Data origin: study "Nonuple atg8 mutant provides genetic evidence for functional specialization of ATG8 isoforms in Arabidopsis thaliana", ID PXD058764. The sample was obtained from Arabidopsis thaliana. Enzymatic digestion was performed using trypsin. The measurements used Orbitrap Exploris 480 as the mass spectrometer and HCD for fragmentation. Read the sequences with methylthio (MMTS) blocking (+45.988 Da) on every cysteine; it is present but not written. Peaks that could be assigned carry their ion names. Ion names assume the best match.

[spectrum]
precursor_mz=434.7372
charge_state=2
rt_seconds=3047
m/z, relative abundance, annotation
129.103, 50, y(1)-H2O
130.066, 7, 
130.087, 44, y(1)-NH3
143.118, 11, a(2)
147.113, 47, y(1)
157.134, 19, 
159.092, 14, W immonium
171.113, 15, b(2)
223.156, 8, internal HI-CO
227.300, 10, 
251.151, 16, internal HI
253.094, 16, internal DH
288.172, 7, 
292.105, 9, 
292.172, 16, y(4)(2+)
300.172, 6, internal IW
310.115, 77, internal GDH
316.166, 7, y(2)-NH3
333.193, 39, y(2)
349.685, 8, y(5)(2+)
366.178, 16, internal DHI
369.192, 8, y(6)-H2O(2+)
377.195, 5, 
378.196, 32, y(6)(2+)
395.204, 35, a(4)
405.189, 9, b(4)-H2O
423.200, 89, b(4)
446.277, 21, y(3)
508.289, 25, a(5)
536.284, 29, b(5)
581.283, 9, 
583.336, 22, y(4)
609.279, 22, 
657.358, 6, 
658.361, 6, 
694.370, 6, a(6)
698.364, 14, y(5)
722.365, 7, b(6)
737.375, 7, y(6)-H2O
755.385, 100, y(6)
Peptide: LGDHIWK - 99%
Modifications: none | Formula: C41H61N11O10 | Calculated monoisotopic mass: 867.4603 Da | Precursor error: -0.5 ppm | Intensity explained: 89% | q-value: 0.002 | Neutral mass: 867.460 Da | Peptide ends: one end was not made by the enzyme | Stretches of unproven order: none